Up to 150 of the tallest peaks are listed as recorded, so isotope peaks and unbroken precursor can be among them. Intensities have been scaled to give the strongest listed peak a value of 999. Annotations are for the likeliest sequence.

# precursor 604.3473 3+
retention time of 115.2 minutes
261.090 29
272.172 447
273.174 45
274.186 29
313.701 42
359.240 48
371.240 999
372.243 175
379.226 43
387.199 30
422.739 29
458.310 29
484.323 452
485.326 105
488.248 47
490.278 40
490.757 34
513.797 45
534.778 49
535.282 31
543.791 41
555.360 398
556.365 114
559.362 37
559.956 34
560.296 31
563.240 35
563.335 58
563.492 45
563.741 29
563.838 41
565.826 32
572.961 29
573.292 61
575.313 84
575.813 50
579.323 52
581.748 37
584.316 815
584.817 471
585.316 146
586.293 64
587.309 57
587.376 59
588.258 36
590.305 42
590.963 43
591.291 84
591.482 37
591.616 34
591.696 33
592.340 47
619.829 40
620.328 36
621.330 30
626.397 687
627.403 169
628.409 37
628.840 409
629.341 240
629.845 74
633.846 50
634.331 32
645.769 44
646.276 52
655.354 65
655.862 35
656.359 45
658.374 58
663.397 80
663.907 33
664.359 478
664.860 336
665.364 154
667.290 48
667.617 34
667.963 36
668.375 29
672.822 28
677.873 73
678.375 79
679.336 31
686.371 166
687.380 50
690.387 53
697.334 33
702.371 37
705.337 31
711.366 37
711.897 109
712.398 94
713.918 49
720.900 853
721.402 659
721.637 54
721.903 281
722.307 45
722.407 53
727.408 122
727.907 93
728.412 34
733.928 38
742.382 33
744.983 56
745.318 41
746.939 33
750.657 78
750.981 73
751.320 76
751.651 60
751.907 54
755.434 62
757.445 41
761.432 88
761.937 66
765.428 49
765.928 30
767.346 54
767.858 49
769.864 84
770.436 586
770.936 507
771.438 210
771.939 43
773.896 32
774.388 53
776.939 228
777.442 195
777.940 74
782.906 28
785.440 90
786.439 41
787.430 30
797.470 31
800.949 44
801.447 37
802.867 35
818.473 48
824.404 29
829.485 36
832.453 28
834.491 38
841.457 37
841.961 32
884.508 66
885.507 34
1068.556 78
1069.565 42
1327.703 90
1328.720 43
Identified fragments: y2 = 272.172, y2 M+1 = 273.174, y6^2+ = 313.701, y3 = 371.240, y3 M+1 = 372.243, y4 = 484.323, y4 M+1 = 485.326, y10^2+ = 513.797, y5 = 555.360, y5 M+1 = 556.365, y11^2+ = 563.335, y11^2+ M+1 = 563.838, b6 = 573.292, y6 = 626.397, y6 M+1 = 627.403, y6 M+2 = 628.409, a7 = 658.374, b7 = 686.371, b7 M+1 = 687.380, y14^2+ = 733.928, a8 = 757.445, b8 = 785.440, b8 M+1 = 786.439, b9 = 884.508, b9 M+1 = 885.507, b11-H2O = 1068.556, b11-H2O M+1 = 1069.565, b14 = 1327.703
Likeliest peptide: SGSIDLIVVDSVAALVPR, 99%
Formula: C80H139N21O26 | Calculated monoisotopic mass: 1810.0200 Da | Backbone bonds with an ion: 10 of 17 | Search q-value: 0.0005

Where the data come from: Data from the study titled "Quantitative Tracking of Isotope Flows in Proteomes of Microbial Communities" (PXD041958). Sample conditions: organism: acid mine drainage microbial community; material: biofilm; time: time point 0; setting: laboratory bioreactor, 40 °C, aerobic. The digest was prepared with trypsin. Instrument: LTQ Orbitrap Velos, CID.